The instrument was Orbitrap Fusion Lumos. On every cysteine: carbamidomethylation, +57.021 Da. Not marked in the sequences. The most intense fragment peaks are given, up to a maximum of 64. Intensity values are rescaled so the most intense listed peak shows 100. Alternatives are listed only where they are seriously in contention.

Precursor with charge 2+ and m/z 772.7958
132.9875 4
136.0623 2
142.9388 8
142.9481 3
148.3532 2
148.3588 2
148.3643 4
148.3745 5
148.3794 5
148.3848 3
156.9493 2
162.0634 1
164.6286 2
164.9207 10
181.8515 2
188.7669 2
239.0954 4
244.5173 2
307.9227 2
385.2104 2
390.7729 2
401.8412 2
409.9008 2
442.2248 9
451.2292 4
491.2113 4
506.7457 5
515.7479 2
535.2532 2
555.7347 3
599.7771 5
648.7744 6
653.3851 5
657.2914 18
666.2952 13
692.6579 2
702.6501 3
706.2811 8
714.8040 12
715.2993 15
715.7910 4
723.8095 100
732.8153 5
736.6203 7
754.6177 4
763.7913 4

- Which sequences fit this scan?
  RKRET[Phospho]DDEGEDD - 99%

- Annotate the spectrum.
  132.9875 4 ?
136.0623 2 ?
142.9388 8 ?
142.9481 3 ?
148.3532 2 ?
148.3588 2 ?
148.3643 4 ?
148.3745 5 ?
148.3794 5 ?
148.3848 3 ?
156.9493 2 ?
162.0634 1 ?
164.6286 2 ?
164.9207 10 ?
181.8515 2 ?
188.7669 2 ?
239.0954 4 ?
244.5173 2 ?
307.9227 2 ?
385.2104 2 ?
390.7729 2 ?
401.8412 2 ?
409.9008 2 ?
442.2248 9 b7-H3PO4 2+
451.2292 4 ?
491.2113 4 b7 2+
506.7457 5 b8-H3PO4 2+
515.7479 2 ?
535.2532 2 b9-H3PO4 2+
555.7347 3 b8 2+
599.7771 5 b10-H3PO4 2+
648.7744 6 b10 2+
653.3851 5 b5-H3PO4
657.2914 18 b11-H3PO4 2+
666.2952 13 ?
692.6579 2 ?
702.6501 3 ?
706.2811 8 b11 2+
714.8040 12 ?
715.2993 15 ?
715.7910 4 ?
723.8095 100 prec-H3PO4 2+
732.8153 5 ?
736.6203 7 ?
754.6177 4 ?
763.7913 4 prec-H2O 2+